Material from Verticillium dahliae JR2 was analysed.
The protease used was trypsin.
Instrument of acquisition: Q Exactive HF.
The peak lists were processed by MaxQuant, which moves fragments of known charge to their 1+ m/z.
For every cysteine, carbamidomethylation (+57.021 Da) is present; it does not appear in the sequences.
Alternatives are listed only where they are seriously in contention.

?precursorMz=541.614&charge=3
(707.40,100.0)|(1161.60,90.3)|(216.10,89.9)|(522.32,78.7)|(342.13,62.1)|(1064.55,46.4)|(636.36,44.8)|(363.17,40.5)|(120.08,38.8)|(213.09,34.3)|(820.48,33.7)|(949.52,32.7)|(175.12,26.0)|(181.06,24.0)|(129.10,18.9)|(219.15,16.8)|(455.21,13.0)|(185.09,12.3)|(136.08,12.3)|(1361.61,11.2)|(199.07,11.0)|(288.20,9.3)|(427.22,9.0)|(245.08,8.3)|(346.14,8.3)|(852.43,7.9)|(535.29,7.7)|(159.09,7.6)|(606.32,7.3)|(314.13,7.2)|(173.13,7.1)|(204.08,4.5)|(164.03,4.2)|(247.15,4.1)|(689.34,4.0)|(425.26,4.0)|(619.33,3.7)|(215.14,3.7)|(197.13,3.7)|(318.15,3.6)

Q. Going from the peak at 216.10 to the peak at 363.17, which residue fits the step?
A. Observed difference: 147.07. Matching residue: phenylalanine (F). Residue mass: 147.07.

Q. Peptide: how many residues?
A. Peptide length = 14 residues.

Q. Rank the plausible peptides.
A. SQFVPDEIANPHIR
Estimated confidence: very high

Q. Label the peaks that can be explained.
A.
- imm(F), 120.08
- y1, 175.12
- int PD-CO, 185.09
- int VP, 197.13
- b2-NH3, 199.07
- int PD, 213.09
- b2, 216.10
- int FV-CO, 219.15
- int DE, 245.08
- int FV, 247.15
- y2, 288.20
- int PDE, 342.13
- b3-NH3, 346.14
- b3, 363.17
- y3, 425.26
- int PDEI, 455.21
- y4, 522.32
- y5-NH3, 619.33
- y5, 636.36
- y6, 707.40
- y7, 820.48
- y8, 949.52
- y9, 1064.55
- y10, 1161.60

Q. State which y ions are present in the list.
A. y1, y2, y3, y4, y5, y6, y7, y8, y9 and y10.

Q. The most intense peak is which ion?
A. m/z 707.40 represents y6, namely the last 6 residues (ANPHIR), charge 1+.

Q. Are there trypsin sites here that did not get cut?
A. There are none.

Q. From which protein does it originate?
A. Glutamate--cysteine ligase (BJF96_g7145, A0A2J8CQP2), residues 218 to 231.